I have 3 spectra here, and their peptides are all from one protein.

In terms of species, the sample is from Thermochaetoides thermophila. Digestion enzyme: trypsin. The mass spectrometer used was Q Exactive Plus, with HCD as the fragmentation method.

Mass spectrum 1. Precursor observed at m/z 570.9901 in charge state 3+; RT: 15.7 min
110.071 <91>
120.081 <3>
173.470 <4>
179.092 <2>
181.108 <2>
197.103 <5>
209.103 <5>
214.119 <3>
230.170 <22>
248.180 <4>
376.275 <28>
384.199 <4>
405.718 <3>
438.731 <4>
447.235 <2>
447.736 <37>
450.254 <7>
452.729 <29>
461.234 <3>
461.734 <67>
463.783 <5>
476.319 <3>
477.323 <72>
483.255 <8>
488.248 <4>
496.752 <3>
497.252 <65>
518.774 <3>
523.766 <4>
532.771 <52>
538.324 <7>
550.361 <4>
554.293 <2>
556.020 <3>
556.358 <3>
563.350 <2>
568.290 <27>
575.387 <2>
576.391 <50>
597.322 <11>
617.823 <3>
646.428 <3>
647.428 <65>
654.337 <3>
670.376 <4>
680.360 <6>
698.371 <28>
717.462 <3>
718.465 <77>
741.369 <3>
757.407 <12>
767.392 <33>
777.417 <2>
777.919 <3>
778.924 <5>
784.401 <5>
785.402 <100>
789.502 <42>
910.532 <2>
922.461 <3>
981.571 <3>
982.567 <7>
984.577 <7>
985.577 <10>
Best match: (tmt)-GYFTSHAAAVTK(tmt) 99%
Marked peaks: {"376.275": "y1", "477.323": "y2", "576.391": "y3", "647.428": "y4", "718.465": "y5", "789.502": "y6", "463.783": "y7++", "450.254": "b2", "597.322": "b3", "698.371": "b4", "785.402": "b5", "922.461": "b6", "461.734": "b6++", "497.252": "b7++", "532.771": "b8++", "568.290": "b9++", "617.823": "b10++", "680.360": "b4-H2O", "767.392": "b5-H2O", "452.729": "b6-H2O++", "488.248": "b7-H2O++", "523.766": "b8-H2O++", "670.376": "a4", "757.407": "a5", "181.108": "internal HA-CO", "209.103": "internal HA", "214.119": "internal AAA", "110.071": "H immonium", "120.081": "F immonium", "230.170": "whole tag"}

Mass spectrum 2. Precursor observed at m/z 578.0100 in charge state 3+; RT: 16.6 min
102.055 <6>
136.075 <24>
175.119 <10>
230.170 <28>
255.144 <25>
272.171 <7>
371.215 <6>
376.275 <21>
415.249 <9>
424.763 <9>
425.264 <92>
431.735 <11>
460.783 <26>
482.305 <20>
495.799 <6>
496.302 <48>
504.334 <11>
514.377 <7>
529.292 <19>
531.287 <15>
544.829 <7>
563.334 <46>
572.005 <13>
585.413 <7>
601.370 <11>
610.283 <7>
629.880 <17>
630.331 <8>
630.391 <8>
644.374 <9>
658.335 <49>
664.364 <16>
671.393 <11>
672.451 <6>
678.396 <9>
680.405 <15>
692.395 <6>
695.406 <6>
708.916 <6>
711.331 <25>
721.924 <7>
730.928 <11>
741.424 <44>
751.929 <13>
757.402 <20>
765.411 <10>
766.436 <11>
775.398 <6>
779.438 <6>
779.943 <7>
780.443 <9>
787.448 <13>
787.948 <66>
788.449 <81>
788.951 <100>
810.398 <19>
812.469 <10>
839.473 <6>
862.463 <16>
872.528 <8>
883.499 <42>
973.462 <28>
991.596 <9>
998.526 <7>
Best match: (tmt)-FK(tmt)DAAPLGTTPR 99%
Marked peaks: {"175.119": "y1", "272.171": "y2", "531.287": "y5", "644.374": "y6", "741.424": "y7", "371.215": "y7++", "812.469": "y8", "883.499": "y9", "998.526": "y10", "678.396": "y11++", "425.264": "b3++", "460.783": "b4++", "991.596": "b5", "496.302": "b5++", "544.829": "b6++", "601.370": "b7++", "629.880": "b8++", "680.405": "b9++", "730.928": "b10++", "255.144": "y2-NH3", "671.393": "b9-H2O++", "721.924": "b10-H2O++", "572.005": "prec-H2O+++", "230.170": "whole tag"}

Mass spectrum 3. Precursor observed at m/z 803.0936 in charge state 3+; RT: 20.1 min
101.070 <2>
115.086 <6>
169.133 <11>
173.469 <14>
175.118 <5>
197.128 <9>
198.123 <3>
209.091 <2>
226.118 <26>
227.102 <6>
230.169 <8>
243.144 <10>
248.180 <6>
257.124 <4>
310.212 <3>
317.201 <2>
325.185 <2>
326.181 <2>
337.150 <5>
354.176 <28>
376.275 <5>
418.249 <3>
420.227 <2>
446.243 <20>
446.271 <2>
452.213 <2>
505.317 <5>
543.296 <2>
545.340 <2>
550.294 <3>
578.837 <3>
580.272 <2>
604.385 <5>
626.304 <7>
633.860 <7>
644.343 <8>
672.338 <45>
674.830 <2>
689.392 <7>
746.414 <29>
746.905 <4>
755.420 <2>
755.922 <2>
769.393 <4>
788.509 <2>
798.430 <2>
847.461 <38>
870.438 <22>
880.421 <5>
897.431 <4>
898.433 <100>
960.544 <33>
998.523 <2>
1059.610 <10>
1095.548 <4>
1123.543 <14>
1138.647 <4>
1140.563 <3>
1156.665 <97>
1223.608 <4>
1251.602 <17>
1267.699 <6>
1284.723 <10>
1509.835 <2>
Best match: (tmt)-SEPEPEPQQPVLTGGSVSALR 99%
Marked peaks: {"175.118": "y1", "446.271": "y4", "545.340": "y5", "689.392": "y7", "746.414": "y8", "847.461": "y9", "960.544": "y10", "1059.610": "y11", "1156.665": "y12", "578.837": "y12++", "1284.723": "y13", "1509.835": "y15", "755.420": "y15++", "317.201": "b1", "446.243": "b2", "543.296": "b3", "672.338": "b4", "769.393": "b5", "898.433": "b6", "1123.543": "b8", "1251.602": "b9", "1138.647": "y12-H2O", "1267.699": "y13-NH3", "633.860": "y13-H2O++", "746.905": "y15-NH3++", "880.421": "b6-H2O", "418.249": "a2", "644.343": "a4", "870.438": "a6", "1095.548": "a8", "1223.608": "a9", "169.133": "internal PV-CO", "197.128": "internal PV", "198.123": "internal PQ-CO", "209.091": "internal EP-H2O", "226.118": "internal PQ", "227.102": "internal EP", "257.124": "internal QQ", "310.212": "internal PVL", "325.185": "internal QPV", "354.176": "internal PQQ", "452.213": "internal PEPQ", "550.294": "internal PQQPV", "580.272": "internal PEPQQ", "101.070": "Q immonium", "230.169": "whole tag", "755.922": "y15++ isotope"}

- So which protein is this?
  Putative actin binding protein (CTHT_0059400, G0SER2, Chaetomium thermophilum).

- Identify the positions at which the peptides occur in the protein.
  GYFTSHAAAVTK (114-125), SEPEPEPQQPVLTGGSVSALR (461-481), FKDAAPLGTTPR (484-495).

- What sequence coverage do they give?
  Coverage: 45 of 789 residues, 6%.